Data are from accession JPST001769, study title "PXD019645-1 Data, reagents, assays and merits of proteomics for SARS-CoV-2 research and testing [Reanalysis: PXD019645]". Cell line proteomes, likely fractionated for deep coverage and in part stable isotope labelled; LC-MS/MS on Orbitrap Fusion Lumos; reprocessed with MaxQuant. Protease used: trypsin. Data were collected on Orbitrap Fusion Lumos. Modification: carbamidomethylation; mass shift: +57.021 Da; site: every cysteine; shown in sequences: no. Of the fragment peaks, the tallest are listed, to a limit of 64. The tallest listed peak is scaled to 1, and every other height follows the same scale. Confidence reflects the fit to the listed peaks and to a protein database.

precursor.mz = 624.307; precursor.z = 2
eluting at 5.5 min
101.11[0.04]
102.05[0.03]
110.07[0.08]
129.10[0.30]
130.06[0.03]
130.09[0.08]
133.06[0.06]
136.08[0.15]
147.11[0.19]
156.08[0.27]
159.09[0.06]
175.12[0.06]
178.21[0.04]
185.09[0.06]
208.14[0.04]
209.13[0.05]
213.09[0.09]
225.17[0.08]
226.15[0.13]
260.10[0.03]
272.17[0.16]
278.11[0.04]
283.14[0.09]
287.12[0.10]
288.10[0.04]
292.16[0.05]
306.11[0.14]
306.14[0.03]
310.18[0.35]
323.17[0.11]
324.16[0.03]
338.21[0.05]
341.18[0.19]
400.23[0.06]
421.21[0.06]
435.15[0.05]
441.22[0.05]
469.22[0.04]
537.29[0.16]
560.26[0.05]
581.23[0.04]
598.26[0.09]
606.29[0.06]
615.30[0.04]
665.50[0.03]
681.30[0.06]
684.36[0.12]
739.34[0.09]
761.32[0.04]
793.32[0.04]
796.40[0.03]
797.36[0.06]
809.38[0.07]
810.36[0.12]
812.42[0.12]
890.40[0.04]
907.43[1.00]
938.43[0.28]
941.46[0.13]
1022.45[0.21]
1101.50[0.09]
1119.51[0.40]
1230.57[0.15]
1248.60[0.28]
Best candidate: KPDPANWEYK
P(correct): 0.99
Theoretical neutral mass: 1246.5982 Da
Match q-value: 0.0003
Ions assigned: 101.11 -> a1, 102.05 -> imm. E, 129.10 -> y1-H2O, 130.09 -> y1-NH3, 136.08 -> imm. Y, 147.11 -> y1, 159.09 -> imm. W, 185.09 -> int. PD-CO, 208.14 -> b2-H2O, 209.13 -> b2-NH3, 213.09 -> int. PD, 226.15 -> b2, 283.14 -> int. PAN, 292.16 -> y2-H2O, 310.18 -> y2, 323.17 -> b3-H2O, 324.16 -> b3-NH3, 341.18 -> b3, 421.21 -> b4-NH3, 469.22 -> int. PANW, 560.26 -> y9(2+), 598.26 -> int. PANWE, 606.29 -> b6-NH3, 615.30 -> parent-H2O(2+), 681.30 -> int. PDPANW, 739.34 -> y5, 761.32 -> int. PANWEY, 890.40 -> y7-NH3, 907.43 -> y7, 938.43 -> b8, 1022.45 -> y8, 1101.50 -> b9, 1119.51 -> y9